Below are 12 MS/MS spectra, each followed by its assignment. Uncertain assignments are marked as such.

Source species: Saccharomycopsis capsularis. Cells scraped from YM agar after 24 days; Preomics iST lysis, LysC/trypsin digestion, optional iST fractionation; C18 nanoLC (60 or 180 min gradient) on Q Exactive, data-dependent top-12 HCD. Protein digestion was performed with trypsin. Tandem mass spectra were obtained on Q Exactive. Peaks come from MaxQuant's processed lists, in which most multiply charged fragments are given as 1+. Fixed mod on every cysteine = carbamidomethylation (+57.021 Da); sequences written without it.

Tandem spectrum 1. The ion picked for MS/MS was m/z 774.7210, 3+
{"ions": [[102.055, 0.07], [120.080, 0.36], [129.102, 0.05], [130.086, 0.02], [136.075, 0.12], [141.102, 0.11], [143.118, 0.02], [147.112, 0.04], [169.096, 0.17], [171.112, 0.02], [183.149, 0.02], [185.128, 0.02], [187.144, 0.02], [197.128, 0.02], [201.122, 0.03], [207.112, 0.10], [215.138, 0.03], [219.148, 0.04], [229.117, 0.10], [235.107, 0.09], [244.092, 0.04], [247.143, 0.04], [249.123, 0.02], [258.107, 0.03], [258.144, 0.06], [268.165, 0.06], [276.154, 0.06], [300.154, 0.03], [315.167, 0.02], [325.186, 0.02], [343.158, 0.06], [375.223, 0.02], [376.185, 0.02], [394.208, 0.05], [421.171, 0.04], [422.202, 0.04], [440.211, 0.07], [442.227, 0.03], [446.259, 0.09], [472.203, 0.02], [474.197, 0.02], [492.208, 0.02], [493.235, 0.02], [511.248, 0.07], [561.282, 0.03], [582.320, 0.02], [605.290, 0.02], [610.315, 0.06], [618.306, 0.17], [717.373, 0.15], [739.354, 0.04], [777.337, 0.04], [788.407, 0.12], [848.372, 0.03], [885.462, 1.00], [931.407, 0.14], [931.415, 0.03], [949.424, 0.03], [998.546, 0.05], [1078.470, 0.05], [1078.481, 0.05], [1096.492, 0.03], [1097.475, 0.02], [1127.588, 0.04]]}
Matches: {"YAADALGDATFVELPEVGD(me)AVGK": "45%", "YAADALGDATFVELPE(me)VGDAVGK": "40%"}
Annotated peaks for the first candidate:
mz,ion
102.055,imm. E
120.080,imm. F
129.102,y1-H2O
130.086,y1-NH3
136.075,imm. Y
143.118,int. LG-CO
147.112,y1
171.112,int. LG
185.128,int. AL
201.122,int. VE-CO
207.112,a2
219.148,int. FV-CO
229.117,int. VE
235.107,b2
244.092,int. GDA
247.143,int. FV
249.123,int. TF
258.107,int. AAD
300.154,int. DAL
376.185,int. FVE
421.171,b4
474.197,b5-H2O
492.208,b5
605.290,b6
777.337,b8
788.407,y8
848.372,b9
885.462,y9
931.415,b10-H2O
949.424,b10
998.546,y10
1078.481,b11-H2O
1096.492,b11
1127.588,y11

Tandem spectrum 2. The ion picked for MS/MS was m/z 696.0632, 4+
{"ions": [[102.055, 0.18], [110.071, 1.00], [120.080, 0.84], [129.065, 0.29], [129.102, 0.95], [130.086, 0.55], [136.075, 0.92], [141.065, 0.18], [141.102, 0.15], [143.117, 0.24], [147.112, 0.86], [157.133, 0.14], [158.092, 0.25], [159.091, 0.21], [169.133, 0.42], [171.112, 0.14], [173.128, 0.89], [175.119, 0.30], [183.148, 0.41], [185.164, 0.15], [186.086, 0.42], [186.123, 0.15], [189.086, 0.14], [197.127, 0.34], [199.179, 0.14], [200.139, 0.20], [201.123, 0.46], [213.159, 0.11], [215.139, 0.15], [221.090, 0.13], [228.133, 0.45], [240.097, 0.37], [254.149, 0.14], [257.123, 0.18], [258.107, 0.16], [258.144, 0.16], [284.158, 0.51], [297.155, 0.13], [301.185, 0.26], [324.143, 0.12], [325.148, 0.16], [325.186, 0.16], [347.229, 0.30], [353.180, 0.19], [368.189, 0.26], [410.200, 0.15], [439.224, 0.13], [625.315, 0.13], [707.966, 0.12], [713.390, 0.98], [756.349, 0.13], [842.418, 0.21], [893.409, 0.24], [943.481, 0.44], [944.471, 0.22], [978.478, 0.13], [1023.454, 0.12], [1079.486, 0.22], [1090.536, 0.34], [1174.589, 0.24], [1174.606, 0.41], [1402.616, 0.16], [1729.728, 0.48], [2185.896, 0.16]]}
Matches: {"GGINAALGNM(ox)HPDDWHWHMYDTVK": "85%"}
Annotated peaks:
mz,ion
110.071,imm. H
129.102,y1-H2O
130.086,y1-NH3
136.075,imm. Y
147.112,y1
159.091,imm. W
200.139,a3
228.133,b3
257.123,int. NAA
325.148,b4-NH3
347.229,y3
625.315,y5
756.349,y6
893.409,y7
1079.486,y8
1402.616,y10
1729.728,y13

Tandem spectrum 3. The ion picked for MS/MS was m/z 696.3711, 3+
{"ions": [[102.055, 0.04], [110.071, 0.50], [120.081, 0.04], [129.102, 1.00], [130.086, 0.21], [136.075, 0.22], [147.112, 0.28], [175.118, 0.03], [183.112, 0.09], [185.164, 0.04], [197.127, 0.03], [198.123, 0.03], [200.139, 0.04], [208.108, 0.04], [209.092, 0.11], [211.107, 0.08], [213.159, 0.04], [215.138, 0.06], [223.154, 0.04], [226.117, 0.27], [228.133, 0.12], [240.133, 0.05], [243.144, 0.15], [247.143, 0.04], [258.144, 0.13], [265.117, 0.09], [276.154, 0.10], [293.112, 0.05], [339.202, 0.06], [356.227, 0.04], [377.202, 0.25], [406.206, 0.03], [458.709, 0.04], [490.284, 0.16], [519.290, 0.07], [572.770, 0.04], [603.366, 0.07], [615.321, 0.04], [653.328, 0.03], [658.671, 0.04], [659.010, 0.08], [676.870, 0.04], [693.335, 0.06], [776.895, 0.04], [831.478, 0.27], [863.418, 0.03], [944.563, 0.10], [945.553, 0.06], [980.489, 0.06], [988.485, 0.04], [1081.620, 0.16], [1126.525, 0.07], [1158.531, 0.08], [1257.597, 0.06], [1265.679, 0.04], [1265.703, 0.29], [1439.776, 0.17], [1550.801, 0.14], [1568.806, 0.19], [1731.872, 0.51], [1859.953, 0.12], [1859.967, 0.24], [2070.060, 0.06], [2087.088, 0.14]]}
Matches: not identified

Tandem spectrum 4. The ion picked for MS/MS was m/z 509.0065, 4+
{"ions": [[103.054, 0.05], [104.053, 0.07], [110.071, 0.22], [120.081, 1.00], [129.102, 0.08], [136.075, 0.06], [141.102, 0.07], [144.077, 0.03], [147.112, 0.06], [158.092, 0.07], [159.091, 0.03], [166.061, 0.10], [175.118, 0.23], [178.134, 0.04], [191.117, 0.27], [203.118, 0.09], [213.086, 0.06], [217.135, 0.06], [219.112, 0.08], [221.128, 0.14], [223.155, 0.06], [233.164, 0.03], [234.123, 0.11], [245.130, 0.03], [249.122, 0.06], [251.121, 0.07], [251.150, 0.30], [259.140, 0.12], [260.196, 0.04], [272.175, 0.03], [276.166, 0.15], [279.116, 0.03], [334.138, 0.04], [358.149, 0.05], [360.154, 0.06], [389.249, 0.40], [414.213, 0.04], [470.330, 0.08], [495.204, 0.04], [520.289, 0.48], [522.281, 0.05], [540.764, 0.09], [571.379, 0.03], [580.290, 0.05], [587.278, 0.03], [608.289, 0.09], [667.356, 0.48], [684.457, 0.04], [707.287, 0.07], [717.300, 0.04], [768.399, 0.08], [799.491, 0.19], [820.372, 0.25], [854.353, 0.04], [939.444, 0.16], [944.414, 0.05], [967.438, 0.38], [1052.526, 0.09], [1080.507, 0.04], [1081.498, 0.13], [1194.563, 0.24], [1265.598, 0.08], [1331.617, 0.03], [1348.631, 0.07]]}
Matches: none found

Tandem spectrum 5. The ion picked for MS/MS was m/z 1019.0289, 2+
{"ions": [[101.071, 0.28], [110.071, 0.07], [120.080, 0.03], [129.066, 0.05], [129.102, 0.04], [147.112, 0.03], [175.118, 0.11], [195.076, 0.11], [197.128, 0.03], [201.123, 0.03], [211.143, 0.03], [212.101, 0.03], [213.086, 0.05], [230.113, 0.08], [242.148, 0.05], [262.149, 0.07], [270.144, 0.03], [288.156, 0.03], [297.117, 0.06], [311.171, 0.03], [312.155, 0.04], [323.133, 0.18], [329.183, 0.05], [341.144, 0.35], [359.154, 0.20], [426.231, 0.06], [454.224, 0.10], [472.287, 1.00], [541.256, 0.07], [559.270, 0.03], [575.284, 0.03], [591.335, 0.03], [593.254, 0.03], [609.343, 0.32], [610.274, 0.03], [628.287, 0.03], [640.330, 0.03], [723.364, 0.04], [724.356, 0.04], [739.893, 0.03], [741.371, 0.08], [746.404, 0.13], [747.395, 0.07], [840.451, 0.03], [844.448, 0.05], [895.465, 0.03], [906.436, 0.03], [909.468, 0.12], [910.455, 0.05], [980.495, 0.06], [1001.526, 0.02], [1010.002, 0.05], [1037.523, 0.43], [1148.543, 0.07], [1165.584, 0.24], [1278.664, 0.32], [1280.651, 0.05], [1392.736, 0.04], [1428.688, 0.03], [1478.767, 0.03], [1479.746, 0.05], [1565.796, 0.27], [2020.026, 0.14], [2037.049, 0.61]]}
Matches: no confident match

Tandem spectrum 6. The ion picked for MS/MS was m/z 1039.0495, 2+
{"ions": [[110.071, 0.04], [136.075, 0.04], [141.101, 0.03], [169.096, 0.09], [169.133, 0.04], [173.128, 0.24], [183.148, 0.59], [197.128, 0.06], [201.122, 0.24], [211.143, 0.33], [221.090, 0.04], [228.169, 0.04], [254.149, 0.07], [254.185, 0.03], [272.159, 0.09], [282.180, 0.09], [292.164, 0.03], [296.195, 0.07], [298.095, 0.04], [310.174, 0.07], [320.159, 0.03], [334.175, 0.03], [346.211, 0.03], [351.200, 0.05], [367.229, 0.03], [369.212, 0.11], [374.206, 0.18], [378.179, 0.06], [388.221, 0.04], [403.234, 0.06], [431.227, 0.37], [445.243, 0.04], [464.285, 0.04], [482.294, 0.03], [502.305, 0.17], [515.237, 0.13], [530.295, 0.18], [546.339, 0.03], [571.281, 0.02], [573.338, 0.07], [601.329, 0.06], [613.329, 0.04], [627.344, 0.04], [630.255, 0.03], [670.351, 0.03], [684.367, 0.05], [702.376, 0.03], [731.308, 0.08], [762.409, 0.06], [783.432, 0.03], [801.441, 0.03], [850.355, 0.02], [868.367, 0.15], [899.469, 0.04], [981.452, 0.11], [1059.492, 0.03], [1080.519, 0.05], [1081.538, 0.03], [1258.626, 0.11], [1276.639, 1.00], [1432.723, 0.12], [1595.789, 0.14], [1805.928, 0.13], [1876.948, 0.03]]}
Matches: no confident match

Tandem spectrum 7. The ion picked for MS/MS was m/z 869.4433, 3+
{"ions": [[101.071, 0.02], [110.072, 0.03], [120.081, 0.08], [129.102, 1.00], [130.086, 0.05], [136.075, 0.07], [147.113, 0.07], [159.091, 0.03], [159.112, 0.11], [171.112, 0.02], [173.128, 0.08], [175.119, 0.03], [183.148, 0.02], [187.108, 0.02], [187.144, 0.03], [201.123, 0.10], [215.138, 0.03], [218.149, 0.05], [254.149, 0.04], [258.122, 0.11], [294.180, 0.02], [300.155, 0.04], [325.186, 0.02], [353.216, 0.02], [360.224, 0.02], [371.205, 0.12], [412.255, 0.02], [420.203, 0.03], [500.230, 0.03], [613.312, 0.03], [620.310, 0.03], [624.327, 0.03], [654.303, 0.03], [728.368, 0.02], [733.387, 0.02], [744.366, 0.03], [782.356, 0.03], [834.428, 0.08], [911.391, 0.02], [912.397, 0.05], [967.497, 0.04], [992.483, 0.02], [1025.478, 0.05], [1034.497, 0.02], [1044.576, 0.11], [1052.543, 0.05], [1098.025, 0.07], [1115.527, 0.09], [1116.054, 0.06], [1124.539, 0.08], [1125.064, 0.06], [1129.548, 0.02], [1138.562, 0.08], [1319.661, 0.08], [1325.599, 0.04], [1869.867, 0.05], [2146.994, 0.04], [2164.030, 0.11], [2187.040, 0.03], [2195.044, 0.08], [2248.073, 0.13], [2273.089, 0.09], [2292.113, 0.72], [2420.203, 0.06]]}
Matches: unidentified

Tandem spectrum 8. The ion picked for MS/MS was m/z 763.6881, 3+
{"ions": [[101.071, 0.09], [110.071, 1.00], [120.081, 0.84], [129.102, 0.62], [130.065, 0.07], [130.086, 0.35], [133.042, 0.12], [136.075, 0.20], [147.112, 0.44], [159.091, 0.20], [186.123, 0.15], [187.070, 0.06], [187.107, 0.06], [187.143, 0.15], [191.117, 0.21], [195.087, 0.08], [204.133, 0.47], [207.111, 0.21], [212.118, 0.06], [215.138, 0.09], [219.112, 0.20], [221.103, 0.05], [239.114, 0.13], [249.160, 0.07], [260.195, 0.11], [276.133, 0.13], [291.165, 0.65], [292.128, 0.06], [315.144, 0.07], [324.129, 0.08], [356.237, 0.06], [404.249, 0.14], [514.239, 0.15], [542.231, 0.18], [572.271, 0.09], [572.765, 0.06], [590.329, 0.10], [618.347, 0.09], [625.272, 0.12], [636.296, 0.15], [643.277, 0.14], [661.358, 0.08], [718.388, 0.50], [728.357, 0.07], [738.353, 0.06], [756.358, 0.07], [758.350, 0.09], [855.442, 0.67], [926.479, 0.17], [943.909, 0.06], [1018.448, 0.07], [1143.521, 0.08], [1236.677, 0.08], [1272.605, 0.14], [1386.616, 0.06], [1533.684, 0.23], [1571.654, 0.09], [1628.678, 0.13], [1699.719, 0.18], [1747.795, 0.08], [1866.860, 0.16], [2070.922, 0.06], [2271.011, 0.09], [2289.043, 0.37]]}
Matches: {"FAGEHTIFDGAGCAHGAWLSGK": "75%"}
Annotated peaks:
mz,ion
110.071,imm. H
120.081,imm. F
129.102,y1-H2O
130.086,y1-NH3
133.042,imm. C(cam)
147.112,y1
159.091,imm. W
186.123,y2-H2O
187.070,int. GE
187.107,y2-NH3
187.143,int. TI-CO
191.117,a2
195.087,int. HG
204.133,y2
215.138,int. TI
219.112,b2
221.103,int. HT-H2O
239.114,int. HT
276.133,b3
291.165,y3
315.144,int. GAW
324.129,int. GEH
404.249,y4
514.239,a5
542.231,b5
572.271,y11++
590.329,y5
625.272,b6-H2O
636.296,y13++
643.277,b6
661.358,y6
718.388,y7
738.353,b7-H2O
756.358,b7
758.350,y15-H2O++
855.442,y8
926.479,y9
1018.448,b9
1143.521,y11
1386.616,y14
1533.684,y15
1571.654,b15
1628.678,b16
1699.719,b17
1747.795,y17
1866.860,y18-H2O
2070.922,y20
2289.043,parent

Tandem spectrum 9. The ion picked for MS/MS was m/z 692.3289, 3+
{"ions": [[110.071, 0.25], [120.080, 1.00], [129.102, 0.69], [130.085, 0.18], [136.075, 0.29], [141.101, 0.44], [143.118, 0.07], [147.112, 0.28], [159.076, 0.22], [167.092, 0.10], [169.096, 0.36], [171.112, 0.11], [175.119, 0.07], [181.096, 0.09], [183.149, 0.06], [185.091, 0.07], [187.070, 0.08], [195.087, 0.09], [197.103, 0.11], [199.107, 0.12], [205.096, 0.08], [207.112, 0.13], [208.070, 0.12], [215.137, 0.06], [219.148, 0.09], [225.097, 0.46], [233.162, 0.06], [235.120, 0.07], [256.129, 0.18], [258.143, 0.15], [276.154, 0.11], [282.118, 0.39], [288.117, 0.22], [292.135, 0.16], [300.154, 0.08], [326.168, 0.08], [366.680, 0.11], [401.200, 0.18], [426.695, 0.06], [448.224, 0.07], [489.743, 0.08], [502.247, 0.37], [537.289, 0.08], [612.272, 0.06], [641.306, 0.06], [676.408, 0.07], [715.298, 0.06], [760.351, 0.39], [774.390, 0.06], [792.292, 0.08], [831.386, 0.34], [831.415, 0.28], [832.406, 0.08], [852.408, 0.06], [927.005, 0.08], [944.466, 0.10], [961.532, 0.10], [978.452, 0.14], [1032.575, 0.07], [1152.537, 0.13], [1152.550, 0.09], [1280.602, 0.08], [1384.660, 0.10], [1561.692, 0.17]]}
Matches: no reliable match

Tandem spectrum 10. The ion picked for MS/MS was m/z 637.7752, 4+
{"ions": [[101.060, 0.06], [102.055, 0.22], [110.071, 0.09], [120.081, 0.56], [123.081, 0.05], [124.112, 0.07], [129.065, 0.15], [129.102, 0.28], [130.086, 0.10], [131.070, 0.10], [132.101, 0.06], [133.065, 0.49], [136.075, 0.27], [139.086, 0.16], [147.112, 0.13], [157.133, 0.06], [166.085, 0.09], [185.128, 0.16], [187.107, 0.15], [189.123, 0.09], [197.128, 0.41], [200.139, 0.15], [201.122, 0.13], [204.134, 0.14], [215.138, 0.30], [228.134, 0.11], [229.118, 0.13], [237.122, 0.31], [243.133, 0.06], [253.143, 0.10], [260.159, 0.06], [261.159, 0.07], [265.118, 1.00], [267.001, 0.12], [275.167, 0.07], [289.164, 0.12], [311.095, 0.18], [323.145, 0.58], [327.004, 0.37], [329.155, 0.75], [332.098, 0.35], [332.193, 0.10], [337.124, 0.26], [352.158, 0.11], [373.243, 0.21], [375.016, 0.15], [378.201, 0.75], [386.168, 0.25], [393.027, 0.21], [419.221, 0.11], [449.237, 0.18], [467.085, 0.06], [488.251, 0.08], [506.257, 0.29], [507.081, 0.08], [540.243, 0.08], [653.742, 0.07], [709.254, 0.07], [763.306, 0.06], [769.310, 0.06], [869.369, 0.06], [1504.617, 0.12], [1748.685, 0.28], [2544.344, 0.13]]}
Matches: {"EIETYHNLLEGGQEDFESSGAGK with a calcium ion in place of two protons (+37.947 Da); the site is not settled": "40%"}
Annotated peaks:
mz,ion
102.055,a1
110.071,imm. H
120.081,imm. F
129.102,y1-H2O
130.086,y1-NH3
136.075,imm. Y
147.112,y1
187.107,y2-NH3
204.134,y2
215.138,a2
243.133,b2
275.167,y3
332.193,y4
337.124,y7++
419.221,y5
488.251,y6-H2O
506.257,y6
653.742,y13++
709.254,y14-H2O++
769.310,y21+++
869.369,b7-H2O

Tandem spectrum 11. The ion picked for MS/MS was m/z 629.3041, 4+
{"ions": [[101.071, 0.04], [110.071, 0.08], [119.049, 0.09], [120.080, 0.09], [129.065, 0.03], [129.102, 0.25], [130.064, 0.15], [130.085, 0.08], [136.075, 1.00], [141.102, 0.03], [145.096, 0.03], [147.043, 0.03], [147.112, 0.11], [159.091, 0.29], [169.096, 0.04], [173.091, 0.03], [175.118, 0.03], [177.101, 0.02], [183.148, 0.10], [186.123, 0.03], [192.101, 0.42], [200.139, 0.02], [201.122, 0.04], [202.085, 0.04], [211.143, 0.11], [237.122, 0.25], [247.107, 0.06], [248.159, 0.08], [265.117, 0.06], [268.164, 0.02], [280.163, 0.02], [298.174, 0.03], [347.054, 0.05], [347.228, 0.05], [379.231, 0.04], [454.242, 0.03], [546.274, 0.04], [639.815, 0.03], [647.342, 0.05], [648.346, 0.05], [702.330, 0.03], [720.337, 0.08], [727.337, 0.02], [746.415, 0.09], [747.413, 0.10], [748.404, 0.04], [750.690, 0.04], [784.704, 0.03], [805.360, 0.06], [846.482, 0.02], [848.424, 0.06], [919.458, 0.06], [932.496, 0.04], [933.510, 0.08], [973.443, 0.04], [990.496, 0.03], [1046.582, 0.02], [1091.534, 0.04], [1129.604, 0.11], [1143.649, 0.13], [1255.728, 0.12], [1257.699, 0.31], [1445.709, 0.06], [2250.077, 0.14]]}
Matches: unassigned

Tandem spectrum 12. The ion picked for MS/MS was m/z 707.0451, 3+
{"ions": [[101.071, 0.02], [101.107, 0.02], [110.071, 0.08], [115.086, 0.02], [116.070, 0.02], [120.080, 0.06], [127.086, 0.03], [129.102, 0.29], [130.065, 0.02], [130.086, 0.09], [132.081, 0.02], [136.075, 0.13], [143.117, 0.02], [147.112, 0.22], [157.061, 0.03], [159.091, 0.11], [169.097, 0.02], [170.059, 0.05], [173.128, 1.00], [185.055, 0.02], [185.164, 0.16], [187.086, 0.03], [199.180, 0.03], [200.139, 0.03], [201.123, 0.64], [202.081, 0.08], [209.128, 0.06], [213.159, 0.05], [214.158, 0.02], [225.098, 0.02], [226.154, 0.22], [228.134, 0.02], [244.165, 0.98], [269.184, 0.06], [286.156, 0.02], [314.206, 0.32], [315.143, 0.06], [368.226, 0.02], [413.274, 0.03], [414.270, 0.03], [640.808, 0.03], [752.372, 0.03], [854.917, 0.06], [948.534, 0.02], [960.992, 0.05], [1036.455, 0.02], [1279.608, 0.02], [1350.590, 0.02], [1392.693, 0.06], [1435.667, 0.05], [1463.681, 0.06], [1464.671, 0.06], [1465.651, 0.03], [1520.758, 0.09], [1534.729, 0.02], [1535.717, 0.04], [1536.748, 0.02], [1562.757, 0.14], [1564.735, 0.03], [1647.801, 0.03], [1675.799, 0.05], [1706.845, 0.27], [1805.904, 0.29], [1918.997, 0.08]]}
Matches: not identified